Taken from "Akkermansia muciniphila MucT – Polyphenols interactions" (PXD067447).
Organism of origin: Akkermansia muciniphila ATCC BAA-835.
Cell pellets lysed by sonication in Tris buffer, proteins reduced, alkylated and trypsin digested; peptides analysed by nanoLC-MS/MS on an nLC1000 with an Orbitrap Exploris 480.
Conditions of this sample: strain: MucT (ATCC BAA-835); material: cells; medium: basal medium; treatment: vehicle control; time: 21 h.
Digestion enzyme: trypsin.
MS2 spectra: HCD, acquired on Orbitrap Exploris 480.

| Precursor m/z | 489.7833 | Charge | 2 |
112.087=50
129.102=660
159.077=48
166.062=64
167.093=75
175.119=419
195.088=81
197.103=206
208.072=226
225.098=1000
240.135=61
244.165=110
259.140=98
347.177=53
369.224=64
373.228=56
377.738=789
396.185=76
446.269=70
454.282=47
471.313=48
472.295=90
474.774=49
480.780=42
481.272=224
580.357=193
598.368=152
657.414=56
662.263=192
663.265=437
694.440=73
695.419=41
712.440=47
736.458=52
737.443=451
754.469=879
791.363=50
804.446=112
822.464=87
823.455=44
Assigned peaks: 175.12 -> y1; 657.41 -> y5; 754.47 -> y6; 377.74 -> y6²⁺; 446.27 -> y7²⁺; 225.10 -> b2; 804.45 -> b7; 737.44 -> y6-NH3; 369.22 -> y6-NH3²⁺; 197.10 -> a2; 480.78 -> precursor-H2O²⁺; 481.27 -> precursor-NH3²⁺; 580.36 -> internal PNLVR; 112.09 -> imm R-NH3
Potential peptides:
1. SHPNLVRR (confidence 95%)
Modified residues: none
Elemental formula: C41H71N17O11
Calculated monoisotopic mass: 977.5519 Da
Error: +0.2 ppm
Backbone bonds with an ion: 4 of 7
From protein: Transcription termination/antitermination protein NusA (nusA, B2UQQ4)
Protein's organism: Akkermansia muciniphila